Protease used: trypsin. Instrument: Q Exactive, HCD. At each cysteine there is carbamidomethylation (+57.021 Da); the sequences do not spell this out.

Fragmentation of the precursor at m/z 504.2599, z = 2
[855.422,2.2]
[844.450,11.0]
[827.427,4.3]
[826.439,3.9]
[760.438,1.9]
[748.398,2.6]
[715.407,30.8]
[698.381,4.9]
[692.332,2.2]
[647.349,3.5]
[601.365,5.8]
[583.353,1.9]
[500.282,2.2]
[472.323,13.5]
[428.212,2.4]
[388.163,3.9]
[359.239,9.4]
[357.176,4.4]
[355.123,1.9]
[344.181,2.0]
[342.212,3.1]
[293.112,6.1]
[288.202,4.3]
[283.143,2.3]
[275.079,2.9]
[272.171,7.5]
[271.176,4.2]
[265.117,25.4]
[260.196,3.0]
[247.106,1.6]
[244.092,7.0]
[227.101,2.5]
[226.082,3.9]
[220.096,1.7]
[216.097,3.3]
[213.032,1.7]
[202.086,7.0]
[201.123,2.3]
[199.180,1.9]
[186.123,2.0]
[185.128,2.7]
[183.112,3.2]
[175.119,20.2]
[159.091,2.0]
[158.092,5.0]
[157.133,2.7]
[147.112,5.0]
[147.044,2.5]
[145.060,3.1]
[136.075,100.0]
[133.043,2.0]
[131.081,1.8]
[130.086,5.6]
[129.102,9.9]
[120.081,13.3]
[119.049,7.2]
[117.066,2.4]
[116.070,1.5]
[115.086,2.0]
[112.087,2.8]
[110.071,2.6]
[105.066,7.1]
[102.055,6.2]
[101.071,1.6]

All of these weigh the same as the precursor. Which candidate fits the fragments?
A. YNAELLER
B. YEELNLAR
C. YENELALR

C. Ion matches (b and y): 2 for A, 5 for B and 8 for C.

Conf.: high
Annotated peaks:
136.075 Imm-Y
715.407 y6
265.117 a2
175.119 y1
472.323 y4
844.450 y7
359.239 y3
244.092 internal EN
102.055 Imm-E
293.112 b2
601.365 y5
158.092 y1-NH3
698.381 y6-NH3
357.176 internal NEL
288.202 y2
827.427 y7-NH3
271.176 y2-NH3
826.439 y7-H2O
226.082 internal EN-H2O
216.097 internal EN-CO
342.212 y3-NH3
112.087 Imm-R-NH3
185.128 internal LA
157.133 internal LA-CO
428.212 internal NELA
583.353 y5-H2O